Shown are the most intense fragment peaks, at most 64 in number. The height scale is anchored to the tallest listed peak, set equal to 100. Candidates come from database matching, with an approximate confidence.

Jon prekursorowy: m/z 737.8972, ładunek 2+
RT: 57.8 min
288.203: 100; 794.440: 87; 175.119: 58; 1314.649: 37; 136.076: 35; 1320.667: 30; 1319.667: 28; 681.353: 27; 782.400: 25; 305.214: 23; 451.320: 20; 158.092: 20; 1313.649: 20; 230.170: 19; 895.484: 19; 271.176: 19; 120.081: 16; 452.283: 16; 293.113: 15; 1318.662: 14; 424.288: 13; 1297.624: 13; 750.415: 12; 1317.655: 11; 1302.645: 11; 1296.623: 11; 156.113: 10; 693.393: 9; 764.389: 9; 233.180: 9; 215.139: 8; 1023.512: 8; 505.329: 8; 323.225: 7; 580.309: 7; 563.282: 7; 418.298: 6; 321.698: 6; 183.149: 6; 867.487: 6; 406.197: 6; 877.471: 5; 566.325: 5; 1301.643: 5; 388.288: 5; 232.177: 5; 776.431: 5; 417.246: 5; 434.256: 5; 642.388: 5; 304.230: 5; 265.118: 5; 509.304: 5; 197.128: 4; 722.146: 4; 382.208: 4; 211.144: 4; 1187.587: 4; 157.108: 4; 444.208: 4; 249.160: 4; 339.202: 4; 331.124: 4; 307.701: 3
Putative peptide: (+304.21)-FGGDTLYELR (confidence 0.99)
Modifications: a TMTpro tag on the N-terminus
Molecular formula: C61[13C]7H104N14[15N]2O20
Intensity explained: 63%
Bond coverage: 9 of 9
From protein: Arginine-hydroxylase NDUFAF5, mitochondrial (Ndufaf5, B2GV71)
Protein positions: 189-198
Taxon: Rattus norvegicus
Order not shown by the fragments: none
Fragment annotation: Imm-F (120.081) | Imm-Y (136.076) | y1-H2O (157.108) | y1-NH3 (158.092) | y1 (175.119) | internal-TL-H2O (197.128) | internal-TL (215.139) | internal-YE-CO (265.118) | y2-NH3 (271.176) | y2 (288.203) | internal-YE (293.113) | cleaved tag (305.214) | internal-GGDT (331.124) | internal-LYE (406.197) | y3 (417.246) | a1 (424.288) | b1 (452.283) | b2 (509.304) | y4-NH3 (563.282) | b3 (566.325) | y4 (580.309) | b4 (681.353) | y5 (693.393) | b5-H2O (764.389) | y6-H2O (776.431) | b5 (782.400) | y6 (794.440) | a6 (867.487) | b6-H2O (877.471) | b6 (895.484) | y9 (1023.512) | b8 (1187.587)

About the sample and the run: Taxon: Rattus norvegicus. Proteins were digested with trypsin. Acquired on Orbitrap Fusion with HCD.